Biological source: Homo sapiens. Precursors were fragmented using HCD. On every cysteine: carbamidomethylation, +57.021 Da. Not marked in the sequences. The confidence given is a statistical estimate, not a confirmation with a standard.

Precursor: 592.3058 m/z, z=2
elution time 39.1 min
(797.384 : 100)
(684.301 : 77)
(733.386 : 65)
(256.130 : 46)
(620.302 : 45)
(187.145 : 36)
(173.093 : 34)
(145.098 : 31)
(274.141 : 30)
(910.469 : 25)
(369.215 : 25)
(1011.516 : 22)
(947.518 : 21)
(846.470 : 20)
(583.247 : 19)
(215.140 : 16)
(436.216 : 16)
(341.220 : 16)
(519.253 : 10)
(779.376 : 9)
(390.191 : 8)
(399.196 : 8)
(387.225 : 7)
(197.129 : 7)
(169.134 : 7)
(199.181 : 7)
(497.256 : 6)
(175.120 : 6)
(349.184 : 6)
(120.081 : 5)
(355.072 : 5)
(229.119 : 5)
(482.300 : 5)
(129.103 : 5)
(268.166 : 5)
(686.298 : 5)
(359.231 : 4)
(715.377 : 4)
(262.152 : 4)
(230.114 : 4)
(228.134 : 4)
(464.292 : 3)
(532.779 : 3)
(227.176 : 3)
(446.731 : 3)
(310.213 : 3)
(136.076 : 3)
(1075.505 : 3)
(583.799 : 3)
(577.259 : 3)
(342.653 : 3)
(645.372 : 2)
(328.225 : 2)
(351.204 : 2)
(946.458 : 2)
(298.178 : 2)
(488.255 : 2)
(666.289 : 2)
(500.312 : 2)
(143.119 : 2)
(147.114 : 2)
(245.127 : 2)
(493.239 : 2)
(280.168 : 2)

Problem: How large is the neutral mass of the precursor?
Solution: A neutral mass of 1182.597 Da follows from (m/z − 1.00728) × 2.

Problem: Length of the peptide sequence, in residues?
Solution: 11 residues long.

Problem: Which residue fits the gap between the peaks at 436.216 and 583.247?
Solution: The match is methionine (M) with oxidation: gap 147.031, residue mass 147.035.

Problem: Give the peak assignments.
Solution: 175.12 -> y1; 262.15 -> y2; 349.18 -> y3; 436.22 -> y4; 583.25 -> y5; 684.30 -> y6; 342.65 -> y6++; 797.38 -> y7; 399.20 -> y7++; 910.47 -> y8; 1011.52 -> y9; 173.09 -> b2; 274.14 -> b3; 387.23 -> b4; 500.31 -> b5; 245.13 -> y2-NH3; 519.25 -> y5-CH4SO; 620.30 -> y6-CH4SO; 666.29 -> y6-H2O; 733.39 -> y7-CH4SO; 779.38 -> y7-H2O; 390.19 -> y7-H2O++; 846.47 -> y8-CH4SO; 446.73 -> y8-H2O++; 947.52 -> y9-CH4SO; 497.26 -> y9-H2O++; 532.78 -> y10-H2O++; 256.13 -> b3-H2O; 369.22 -> b4-H2O; 482.30 -> b5-H2O; 145.10 -> a2; 359.23 -> a4; 187.15 -> int. TI-CO; 197.13 -> int. TI-H2O; 199.18 -> int. IL-CO; 215.14 -> int. TI; 227.18 -> int. IL; 310.21 -> int. TIL-H2O; 328.23 -> int. TIL

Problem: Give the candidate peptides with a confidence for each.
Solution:
1) TATILTM(+15.99)SSSR: very strong, 99%

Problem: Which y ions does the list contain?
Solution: y1, y2, y3, y4, y5, y6, y7, y8 and y9.

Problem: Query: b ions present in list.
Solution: b2, b3, b4 and b5.